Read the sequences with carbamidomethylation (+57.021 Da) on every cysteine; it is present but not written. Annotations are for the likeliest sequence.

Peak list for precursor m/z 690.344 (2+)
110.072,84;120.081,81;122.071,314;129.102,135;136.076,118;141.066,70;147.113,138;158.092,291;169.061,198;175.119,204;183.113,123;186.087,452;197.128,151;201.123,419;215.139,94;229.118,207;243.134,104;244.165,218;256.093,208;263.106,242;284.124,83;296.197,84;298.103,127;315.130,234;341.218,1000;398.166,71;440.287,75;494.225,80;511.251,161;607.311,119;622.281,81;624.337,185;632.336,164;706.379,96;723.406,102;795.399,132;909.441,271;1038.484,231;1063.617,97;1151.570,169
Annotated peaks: 175.12 (y1) | 632.34 (y5) | 795.40 (y6) | 909.44 (y7) | 1038.48 (y8) | 1151.57 (y9) | 229.12 (b2) | 158.09 (y1-NH3) | 201.12 (a2) | 136.08 (imm Y)
Plausible peptides:
#1 EVLENYTNLER [secure]
Molecular formula: C59H94N16O22; Bonds covered: 6 of 10; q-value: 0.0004; Precursor neutral mass: 1378.673 Da

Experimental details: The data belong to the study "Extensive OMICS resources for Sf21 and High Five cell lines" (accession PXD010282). The study covers Spodoptera frugiperda and Trichoplusia ni. Sample conditions: strain: Sf21; material: cells; extract: tryptic peptides, high pH reversed-phase prefractionated; method: MaxQuant Andromeda peak list, HCD FTMS. Protease for the digest: trypsin. Processing: isotope clusters collapsed and converted to charge 1; other peaks left as measured.